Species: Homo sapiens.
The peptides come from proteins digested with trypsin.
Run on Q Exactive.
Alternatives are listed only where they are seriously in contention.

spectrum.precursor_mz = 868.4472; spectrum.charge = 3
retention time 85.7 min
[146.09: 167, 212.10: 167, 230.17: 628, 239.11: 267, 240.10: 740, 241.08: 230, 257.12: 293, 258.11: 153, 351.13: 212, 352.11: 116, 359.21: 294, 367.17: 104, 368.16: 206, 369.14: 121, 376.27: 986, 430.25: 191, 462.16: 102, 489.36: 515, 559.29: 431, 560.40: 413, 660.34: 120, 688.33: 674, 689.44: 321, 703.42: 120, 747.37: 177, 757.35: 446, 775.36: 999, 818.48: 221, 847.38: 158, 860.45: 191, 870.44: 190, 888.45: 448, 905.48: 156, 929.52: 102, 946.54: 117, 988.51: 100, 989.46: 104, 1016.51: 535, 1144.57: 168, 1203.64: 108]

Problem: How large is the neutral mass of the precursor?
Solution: 2602.320 Da, where the mass equals 3 times (m/z − 1.00728).

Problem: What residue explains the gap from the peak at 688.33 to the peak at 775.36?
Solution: The residue matching the gap of 87.03 is serine (S), residue mass 87.03.

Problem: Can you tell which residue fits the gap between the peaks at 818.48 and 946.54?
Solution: They sit 128.06 apart, and that matches glutamine (Q) (residue mass 128.06).

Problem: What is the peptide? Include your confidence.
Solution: [+229.1629]-EAEESLQQQQQEQEEALK[+229.1629]
Est. probability: 99%

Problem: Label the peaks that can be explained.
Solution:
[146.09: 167 [unassigned], 212.10: 167 [unassigned], 230.17: 628 [whole tag], 239.11: 267 [unassigned], 240.10: 740 [internal-QE-H2O], 241.08: 230 [unassigned], 257.12: 293 [internal-QQ], 258.11: 153 [internal-QE], 351.13: 212 [unassigned], 352.11: 116 [unassigned], 359.21: 294 [b1], 367.17: 104 [unassigned], 368.16: 206 [unassigned], 369.14: 121 [unassigned], 376.27: 986 [y1], 430.25: 191 [b2], 462.16: 102 [unassigned], 489.36: 515 [y2], 559.29: 431 [b3], 560.40: 413 [y3], 660.34: 120 [a4], 688.33: 674 [b4], 689.44: 321 [y4], 703.42: 120 [unassigned], 747.37: 177 [a5], 757.35: 446 [b5-H2O], 775.36: 999 [b5], 818.48: 221 [y5], 847.38: 158 [unassigned], 860.45: 191 [a6], 870.44: 190 [b6-H2O], 888.45: 448 [b6], 905.48: 156 [unassigned], 929.52: 102 [y6-NH3], 946.54: 117 [y6], 988.51: 100 [a7], 989.46: 104 [unassigned], 1016.51: 535 [b7], 1144.57: 168 [b8], 1203.64: 108 [y8]]

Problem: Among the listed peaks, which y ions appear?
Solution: y1, y2, y3, y4, y5, y6 and y8.

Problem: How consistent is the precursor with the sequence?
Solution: m/z (calc) = 868.4449; error = +2.7 ppm.